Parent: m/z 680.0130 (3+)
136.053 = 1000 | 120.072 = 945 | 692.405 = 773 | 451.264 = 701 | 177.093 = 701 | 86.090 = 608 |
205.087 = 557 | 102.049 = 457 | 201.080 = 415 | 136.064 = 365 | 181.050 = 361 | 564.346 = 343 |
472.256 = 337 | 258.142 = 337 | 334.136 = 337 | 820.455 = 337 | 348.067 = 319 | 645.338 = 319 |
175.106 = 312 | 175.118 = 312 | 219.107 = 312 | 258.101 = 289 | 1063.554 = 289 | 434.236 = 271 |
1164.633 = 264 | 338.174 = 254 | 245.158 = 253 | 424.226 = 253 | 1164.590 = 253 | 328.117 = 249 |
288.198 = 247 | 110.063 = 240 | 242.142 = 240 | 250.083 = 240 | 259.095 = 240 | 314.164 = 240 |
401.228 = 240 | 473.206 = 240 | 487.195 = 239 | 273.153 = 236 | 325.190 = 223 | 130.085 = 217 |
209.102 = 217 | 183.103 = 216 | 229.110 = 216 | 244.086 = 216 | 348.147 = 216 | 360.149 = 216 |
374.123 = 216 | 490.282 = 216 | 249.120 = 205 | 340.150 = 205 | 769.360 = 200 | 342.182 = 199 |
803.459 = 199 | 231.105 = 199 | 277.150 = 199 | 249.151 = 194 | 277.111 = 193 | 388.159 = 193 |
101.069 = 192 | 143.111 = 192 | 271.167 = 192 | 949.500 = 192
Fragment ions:
m/z 175.118: y1 +R
m/z 288.198: y2 +L
m/z 451.264: y3 +Y
m/z 564.346: y4 +I
m/z 692.405: y6 +GA
m/z 820.455: y7 +Q
m/z 949.500: y8 +E
m/z 1063.554: y9 +N
m/z 1164.590: y10 +T
m/z 334.136: b3 +GFE
m/z 434.236: y3-NH3
m/z 101.069: Imm-Q
Top candidate: GFEALGAEVTNEQGAIYLR
Assignment confidence: 99%
Mods: none; Formula: C90H140N24O30; From protein: UDP-N-acetylglucosamine 1-carboxyvinyltransferase 2 (murAB, P19670); Species: Bacillus subtilis; Precursor neutral mass: 2037.017 Da

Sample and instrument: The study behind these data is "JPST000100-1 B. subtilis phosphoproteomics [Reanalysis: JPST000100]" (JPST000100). Sample species: Bacillus subtilis. Sample conditions: extract: phosphopeptide enrichment. Protease: trypsin. Spectra were acquired on TripleTOF 5600.